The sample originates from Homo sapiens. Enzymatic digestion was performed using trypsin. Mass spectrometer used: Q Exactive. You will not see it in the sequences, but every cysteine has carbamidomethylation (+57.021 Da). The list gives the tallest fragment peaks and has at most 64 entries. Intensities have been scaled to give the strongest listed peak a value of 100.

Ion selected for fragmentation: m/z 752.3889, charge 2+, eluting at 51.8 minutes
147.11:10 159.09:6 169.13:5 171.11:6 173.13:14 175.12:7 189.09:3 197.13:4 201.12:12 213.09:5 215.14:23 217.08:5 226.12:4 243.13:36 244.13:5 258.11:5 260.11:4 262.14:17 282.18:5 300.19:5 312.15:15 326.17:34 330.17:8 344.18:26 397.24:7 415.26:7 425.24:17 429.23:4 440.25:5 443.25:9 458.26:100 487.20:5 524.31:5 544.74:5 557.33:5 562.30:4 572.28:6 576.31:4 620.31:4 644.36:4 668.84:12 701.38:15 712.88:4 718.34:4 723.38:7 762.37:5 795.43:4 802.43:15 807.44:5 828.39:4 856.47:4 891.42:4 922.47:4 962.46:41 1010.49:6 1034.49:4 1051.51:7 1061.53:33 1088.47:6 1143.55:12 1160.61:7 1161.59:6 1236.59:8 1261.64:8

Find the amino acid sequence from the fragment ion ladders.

Precursor m/z 752.3889, charge 2+, neutral mass 1502.763 Da.

y ions read from the C-terminal end; the starting point is water plus a proton (19.018):
y1 147.11: +128.09 = K
y2 262.14: +115.03 = D
y4 458.26: +196.12 = a gap (could be P + V, in either order)
y5 557.33: +99.07 = V
y6 644.36: +87.03 = S
y7 701.38: +57.02 = G
y8 802.43: +101.05 = T
y9 962.46: +160.03 = C(+57.02)
y10 1061.53: +99.07 = V
y12 1261.64: +200.11 = a gap (could be L/I + S, or T + V, in either order)
End of the y ladder to MH+: 242.13 = a gap (could be E + L/I, or K + N, in either order)

The b ions, taken from the N-terminus, build up from a proton (1.007):
b2 243.13: +242.12 = a gap (could be E + L/I, or K + N, in either order)
b3 344.18: +101.05 = T
b4 443.25: +99.07 = V

Partial sequence: [gap 242.12]TVVCTGSV[gap 196.12]DK.

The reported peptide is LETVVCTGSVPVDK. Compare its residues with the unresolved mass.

LE accounts for the 242.12 gap (calc. 242.127).
PV accounts for the 196.12 gap (calc. 196.121).
The whole peptide comes to 1502.765 Da, against 1502.763 measured.

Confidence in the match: 99%
Fragment annotation: y4 458.26 | y9 962.46 | b2 243.13 | b3-H2O 326.17 | y10 1061.53 | b3 344.18 | a2 215.14 | b4-H2O 425.24 | y2 262.14 | y7 701.38 | y8 802.43 | PVD internal 312.15 | TV-CO internal 173.13 | TV internal 201.12 | y1 147.11 | b4 443.25 | y12 1261.64 | ETV internal 330.17 | a4 415.26 | VP-CO internal 169.13 | b5-H2O 524.31 | y5 557.33 | TVV-H2O internal 282.18 | y2-H2O 244.13 | TVV internal 300.19 | y4-H2O 440.25 | VP internal 197.13 | VC internal 260.11 | y6 644.36 | ETVV internal 429.23